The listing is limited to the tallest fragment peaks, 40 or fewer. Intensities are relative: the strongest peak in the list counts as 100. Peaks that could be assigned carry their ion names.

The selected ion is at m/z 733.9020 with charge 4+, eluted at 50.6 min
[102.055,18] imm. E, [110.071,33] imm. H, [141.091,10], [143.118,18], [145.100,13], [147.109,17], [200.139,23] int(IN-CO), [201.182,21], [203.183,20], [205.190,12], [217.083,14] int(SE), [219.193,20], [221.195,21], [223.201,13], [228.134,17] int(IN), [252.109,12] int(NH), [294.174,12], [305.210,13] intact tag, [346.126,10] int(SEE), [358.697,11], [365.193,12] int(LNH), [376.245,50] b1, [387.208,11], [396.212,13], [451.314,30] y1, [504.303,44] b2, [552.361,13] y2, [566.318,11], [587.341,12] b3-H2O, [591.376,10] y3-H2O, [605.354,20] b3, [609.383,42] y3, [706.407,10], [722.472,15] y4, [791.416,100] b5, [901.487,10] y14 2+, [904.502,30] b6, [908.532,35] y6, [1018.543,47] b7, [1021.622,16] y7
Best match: (itraq8)-AQTEGINISEEALNHLGEIGTK(itraq8) (99%)
PTMs: an iTRAQ 8-plex tag on the N-terminus and an iTRAQ 8-plex tag on K22 | Theoretical neutral mass: 2931.5763 Da | Mass error: +0.9 ppm | Share of listed intensity explained: 73% | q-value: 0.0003 | Observed mass: 2931.579 Da | Stretches of unproven order: E4-G5, S9-H15, G17-E18

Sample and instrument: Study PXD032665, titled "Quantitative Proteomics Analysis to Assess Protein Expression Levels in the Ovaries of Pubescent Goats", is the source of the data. Species of origin: Capra hircus. The sample: strain: Anhui white goat; material: ovary; itraq mix: prepubertal and pubertal ovaries. The proteins had been digested by trypsin. These spectra were measured on Q Exactive HF.